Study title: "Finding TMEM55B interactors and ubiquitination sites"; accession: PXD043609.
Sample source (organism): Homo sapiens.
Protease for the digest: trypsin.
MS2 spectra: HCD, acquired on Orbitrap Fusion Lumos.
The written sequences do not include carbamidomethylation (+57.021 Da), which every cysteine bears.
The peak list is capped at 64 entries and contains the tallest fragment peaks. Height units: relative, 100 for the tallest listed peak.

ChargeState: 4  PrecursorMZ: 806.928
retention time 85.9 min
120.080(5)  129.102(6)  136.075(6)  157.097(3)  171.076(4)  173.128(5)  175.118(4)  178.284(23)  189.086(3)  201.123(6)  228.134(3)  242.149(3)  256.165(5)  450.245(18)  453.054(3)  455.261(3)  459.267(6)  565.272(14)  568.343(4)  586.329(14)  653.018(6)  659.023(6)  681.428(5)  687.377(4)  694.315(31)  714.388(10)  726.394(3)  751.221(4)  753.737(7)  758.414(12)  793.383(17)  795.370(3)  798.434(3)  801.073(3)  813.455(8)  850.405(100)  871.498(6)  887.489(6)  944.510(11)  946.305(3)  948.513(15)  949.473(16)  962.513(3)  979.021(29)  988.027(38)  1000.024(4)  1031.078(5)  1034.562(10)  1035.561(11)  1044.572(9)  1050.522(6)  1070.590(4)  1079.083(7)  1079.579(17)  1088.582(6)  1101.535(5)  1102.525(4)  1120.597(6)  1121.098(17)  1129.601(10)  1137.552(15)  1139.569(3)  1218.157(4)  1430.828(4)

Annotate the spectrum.
120.080: F immonium | 129.102: internal VG-28 | 157.097: internal VG | 171.076: internal ST-18 | 173.128: internal SI-28 | 175.118: y1 | 189.086: internal ST | 201.123: internal SI | 242.149: internal QL | 256.165: b3 | 450.245: y4 | 455.261: b5 | 565.272: y5 | 568.343: b6 | 659.023: b18^3 | 681.428: b7 | 694.315: y6 | 793.383: y7 | 850.405: y8 | 887.489: b16^2 | 944.510: b17^2 | 949.473: y9 | 979.021: b18-18^2 | 988.027: b18^2 | 1035.561: b19-18^2 | 1044.572: b19^2 | 1050.522: y10 | 1079.083: b20-18^2 | 1079.579: b20-17^2 | 1129.601: b21-18^2 | 1137.552: y11 | 1430.828: b13

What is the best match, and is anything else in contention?
AALAQLLKLEELHLDDNSISTVGVEDGAFR (firm, 99%)

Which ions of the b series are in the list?
b3, b5, b6, b7, b13, b16, b17, b18 and b19.